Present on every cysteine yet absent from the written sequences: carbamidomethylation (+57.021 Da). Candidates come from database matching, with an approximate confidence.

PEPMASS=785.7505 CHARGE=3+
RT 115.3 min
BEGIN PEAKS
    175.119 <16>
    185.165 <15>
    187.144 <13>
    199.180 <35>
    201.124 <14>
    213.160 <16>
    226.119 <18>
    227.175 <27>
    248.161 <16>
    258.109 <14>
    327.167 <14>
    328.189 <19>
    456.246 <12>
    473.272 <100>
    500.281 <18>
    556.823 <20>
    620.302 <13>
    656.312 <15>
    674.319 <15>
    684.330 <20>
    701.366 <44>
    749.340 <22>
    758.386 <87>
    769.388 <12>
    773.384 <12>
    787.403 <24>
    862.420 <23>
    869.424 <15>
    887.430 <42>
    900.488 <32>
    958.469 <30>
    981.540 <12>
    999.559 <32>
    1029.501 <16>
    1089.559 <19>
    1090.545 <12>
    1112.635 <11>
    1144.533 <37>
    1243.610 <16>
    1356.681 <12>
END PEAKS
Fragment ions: 248.161 [y2+ +TK] | 473.272 [y4+ +PQ] | 701.366 [y6+ +PM] | 758.386 [y7+ +G] | 887.430 [y8+ +E] | 958.469 [y9+ +A] | 1029.501 [y10+ +A] | 1144.533 [y11+ +D] | 1243.610 [y12+ +V] | 1356.681 [y13+ +L] | 227.175 [b2+ +IL] | 787.403 [b8+] | 900.488 [b9+ +I] | 999.559 [b10+ +V] | 1112.635 [b11+ +L] | 456.246 [y4-NH3+] | 869.424 [y8-H2O+] | 769.388 [b8-H2O+] | 981.540 [b10-H2O+] | 199.180 [a2+] | 185.165 [internal IV-CO] | 201.124 [internal LS] | 213.160 [internal IV] | 226.119 [internal PQ] | 258.109 [internal DAA] | 327.167 [internal PQT] | 328.189 [internal LVD]
Best match: ILSMVDGAIVLVDAAEGPMPQTK - 99%
Mods: none | Calculated monoisotopic mass: 2354.2226 Da | Share of listed intensity explained: 77% | Bonds covered: 13 of 22 | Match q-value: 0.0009 | Source protein: Large ribosomal subunit assembly factor BipA (typA, A0ABX6EGF6) | Residues: 86-108 | Measured neutral mass: 2354.230 Da | Residues whose order the peaks leave open: S3-A8, P18-M19, P20-Q21, T22-K23

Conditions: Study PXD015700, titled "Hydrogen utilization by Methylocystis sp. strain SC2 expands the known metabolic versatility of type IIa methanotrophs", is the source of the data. Species sampled: Methylocystis hydrogenophila. Conditions of this sample: strain: SC2; material: cells. Peptides were generated by digestion with trypsin. Mass spectrometer used: Q Exactive.